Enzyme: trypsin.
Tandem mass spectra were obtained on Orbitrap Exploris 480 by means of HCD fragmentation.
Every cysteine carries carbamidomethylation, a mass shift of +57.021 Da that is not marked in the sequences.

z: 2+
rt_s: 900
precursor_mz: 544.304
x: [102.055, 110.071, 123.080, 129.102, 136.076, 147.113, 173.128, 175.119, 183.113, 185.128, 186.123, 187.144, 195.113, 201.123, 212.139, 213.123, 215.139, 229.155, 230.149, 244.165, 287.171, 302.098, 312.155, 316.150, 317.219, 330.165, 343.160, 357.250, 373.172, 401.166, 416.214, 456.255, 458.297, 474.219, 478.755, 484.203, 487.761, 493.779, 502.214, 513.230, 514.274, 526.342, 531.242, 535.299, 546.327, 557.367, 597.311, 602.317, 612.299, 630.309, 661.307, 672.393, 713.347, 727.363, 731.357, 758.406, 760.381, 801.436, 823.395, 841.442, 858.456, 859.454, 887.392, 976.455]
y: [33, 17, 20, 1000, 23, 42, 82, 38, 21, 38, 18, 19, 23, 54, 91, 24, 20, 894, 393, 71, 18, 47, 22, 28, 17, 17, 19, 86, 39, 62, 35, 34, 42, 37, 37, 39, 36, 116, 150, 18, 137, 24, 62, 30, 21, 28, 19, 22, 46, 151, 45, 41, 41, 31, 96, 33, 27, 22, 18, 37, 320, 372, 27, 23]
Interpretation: TKGEDVTKPL
Confidence: 99%
Formula: C47H82N12O17
Matched intensity: 61%
Identified fragments: 102.055 E immonium, 173.128 internal VT-CO, 183.113 internal VT-H2O, 186.123 internal KG, 201.123 internal VT, 212.139 b2-H2O, 213.123 b2-NH3, 229.155 y2, 230.149 b2, 287.171 b3, 302.098 internal GED, 316.150 internal DVT, 357.250 y3, 401.166 internal GEDV, 416.214 b4, 458.297 y4, 478.755 b9^2, 493.779 y9^2, 513.230 b5-H2O, 531.242 b5, 535.299 p-H2O^2, 557.367 y5, 602.317 a6, 612.299 b6-H2O, 630.309 b6, 672.393 y6, 713.347 b7-H2O, 731.357 b7, 801.436 y7, 841.442 b8-H2O, 858.456 y8, 859.454 b8